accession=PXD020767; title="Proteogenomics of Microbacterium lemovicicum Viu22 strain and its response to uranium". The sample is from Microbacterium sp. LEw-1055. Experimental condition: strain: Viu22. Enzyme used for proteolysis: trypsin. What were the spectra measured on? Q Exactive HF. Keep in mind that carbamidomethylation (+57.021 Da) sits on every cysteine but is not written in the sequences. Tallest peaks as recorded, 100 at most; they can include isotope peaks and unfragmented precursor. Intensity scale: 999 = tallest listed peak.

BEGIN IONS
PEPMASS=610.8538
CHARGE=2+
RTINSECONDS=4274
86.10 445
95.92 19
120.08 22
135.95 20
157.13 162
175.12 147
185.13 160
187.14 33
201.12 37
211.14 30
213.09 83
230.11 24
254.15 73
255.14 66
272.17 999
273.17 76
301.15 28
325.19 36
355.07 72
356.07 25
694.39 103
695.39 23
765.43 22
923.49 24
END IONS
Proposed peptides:
  ALISAAPIPDPR, near certain
Modified residues: none | Precursor error: +0.5 ppm | Matched intensity: 85% | Bond coverage: 6 of 11 | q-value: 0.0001 | Precursor neutral mass: 1219.693 Da | Residues whose order the peaks leave open: A1-L2, S4-A5, P7-D10
Labelled peaks: 86.10 -> imm(L/I); 157.13 -> a2; 175.12 -> y1; 185.13 -> b2; 201.12 -> int. IS; 211.14 -> int. PI; 230.11 -> int. SAA; 255.14 -> y2-NH3; 272.17 -> y2; 273.17 -> y2 M+1; 694.39 -> y6; 695.39 -> y6 M+1; 765.43 -> y7; 923.49 -> y9